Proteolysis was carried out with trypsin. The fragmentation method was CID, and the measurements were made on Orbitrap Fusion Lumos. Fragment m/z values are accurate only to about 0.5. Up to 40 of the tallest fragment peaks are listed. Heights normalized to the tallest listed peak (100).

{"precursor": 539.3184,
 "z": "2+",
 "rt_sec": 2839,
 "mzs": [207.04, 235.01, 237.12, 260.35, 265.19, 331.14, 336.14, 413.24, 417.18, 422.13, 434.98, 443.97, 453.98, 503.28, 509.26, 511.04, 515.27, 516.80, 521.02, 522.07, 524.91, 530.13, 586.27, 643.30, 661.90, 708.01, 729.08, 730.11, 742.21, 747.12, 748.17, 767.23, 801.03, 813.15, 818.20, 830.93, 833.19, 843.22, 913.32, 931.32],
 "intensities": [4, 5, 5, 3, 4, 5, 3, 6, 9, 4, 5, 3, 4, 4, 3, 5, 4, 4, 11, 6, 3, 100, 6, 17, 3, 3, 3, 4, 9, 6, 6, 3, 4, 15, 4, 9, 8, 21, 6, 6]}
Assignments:
  331.14 y3+
  443.97 y4+
  515.27 y5+
  586.27 y6+
  643.30 y7+
  742.21 y8+
  843.22 y9+
  422.13 y9++
  235.01 b2+
  336.14 b3+
  434.98 b4+
  747.12 b8+
  818.20 b9+
  931.32 b10+
  417.18 b4-H2O+
  729.08 b8-H2O+
  913.32 b10-H2O+
  207.04 a2+
  530.13 p-H2O++
Top candidate: AYTVGAAIAIK - 99%
PTMs: none
Molecular formula: C50H84N12O14
Calculated monoisotopic mass: 1076.6230 Da
Bonds covered: 9 of 10